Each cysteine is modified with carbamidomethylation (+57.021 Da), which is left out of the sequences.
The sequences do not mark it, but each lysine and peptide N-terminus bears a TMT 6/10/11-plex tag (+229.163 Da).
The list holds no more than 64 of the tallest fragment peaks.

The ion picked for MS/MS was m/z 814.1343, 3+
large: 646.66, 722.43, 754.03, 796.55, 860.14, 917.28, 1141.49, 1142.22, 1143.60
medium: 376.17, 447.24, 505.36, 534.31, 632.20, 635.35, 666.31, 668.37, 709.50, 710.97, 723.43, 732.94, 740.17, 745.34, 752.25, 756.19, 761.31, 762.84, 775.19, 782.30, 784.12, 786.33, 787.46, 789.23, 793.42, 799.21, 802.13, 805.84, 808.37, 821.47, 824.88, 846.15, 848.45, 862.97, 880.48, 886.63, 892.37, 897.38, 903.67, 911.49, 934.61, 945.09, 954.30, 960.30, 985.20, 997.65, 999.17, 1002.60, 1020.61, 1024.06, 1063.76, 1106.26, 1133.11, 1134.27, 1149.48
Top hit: GGGACLFQEKLVSTSAK
Certainty: confident
Molecular formula: C99[13C]12H185N24[15N]3O31S
Monoisotopic mass: 2439.3764 Da
Precursor error: +1.9 ppm
Explained intensity: 36%
Bond coverage: 13 of 16
Source protein: Ribose-5-phosphate isomerase (RKI1, Q12189)
Residues the ladder does not order: G1-A4
Marked peaks: {"y1": 376.17, "y2": 447.24, "y3": 534.31, "b5": 632.20, "y4": 635.35, "y8++": 646.66, "y9++": 710.97, "y5": 722.43, "y5 M+1": 723.43, "b6": 745.34, "b10++": 754.03, "y10++": 775.19, "precursor-H2O+++": 808.37, "y6": 821.47, "y11++": 848.45, "b12++": 860.14, "b7": 892.37, "b13++": 903.67, "y7": 934.61, "b14-H2O++": 945.09, "b14++": 954.30, "y13++": 985.20, "b15++": 997.65, "b16-H2O++": 1024.06, "b9": 1149.48}

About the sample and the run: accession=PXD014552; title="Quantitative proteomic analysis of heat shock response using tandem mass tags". Taxon: Saccharomyces cerevisiae. Sample details: run type: fraction series; method: TMT 2-plex, multinotch SPS-MS3, Orbitrap Fusion; fraction: super-fraction 3. MS2 resolution: low (0.5 m/z tolerance).